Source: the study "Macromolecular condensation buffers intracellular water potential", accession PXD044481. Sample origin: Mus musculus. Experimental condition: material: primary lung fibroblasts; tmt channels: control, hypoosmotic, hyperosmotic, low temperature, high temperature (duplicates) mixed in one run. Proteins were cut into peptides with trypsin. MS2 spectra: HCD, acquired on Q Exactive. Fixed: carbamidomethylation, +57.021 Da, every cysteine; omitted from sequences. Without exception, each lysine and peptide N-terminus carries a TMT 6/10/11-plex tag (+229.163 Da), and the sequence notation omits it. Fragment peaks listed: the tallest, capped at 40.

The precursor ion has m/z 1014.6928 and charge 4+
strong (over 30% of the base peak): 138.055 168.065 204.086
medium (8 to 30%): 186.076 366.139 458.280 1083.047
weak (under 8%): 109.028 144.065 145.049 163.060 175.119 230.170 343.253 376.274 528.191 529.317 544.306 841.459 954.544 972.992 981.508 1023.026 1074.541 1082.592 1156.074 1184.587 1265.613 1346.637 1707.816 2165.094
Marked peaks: 175.119 y(1); 343.253 b(1); 458.280 b(2); 529.317 b(3); 841.459 b(6); 954.544 b(7); 1082.592 b(8); 138.055 oxonium HexNAc fragment; 144.065 oxonium HexNAc fragment; 168.065 oxonium HexNAc-2H2O; 186.076 oxonium HexNAc-H2O; 204.086 oxonium HexNAc; 366.139 oxonium HexHexNAc; 528.191 oxonium Hex2HexNAc; 981.508 Y0 2+; 1083.047 Y1 2+; 1156.074 Y1+Fuc 2+; 1184.587 Y2 2+; 1265.613 Y3 2+; 1346.637 Y4 2+; 2165.094 Y1; 230.170 whole tag
Best match: LDAPTNLQFVN(HexNAc4Hex7Fuc1)ETDR with an M+1 precursor
ID confidence: 90%
Could also be: -
Molecular formula: C162[13C]4H269N26[15N]O88; Matched intensity: 95%; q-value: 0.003; Source protein: Fibronectin (Fn1, P11276); Taxon: Mus musculus; Order taken from the database: P4-N6, F9-D14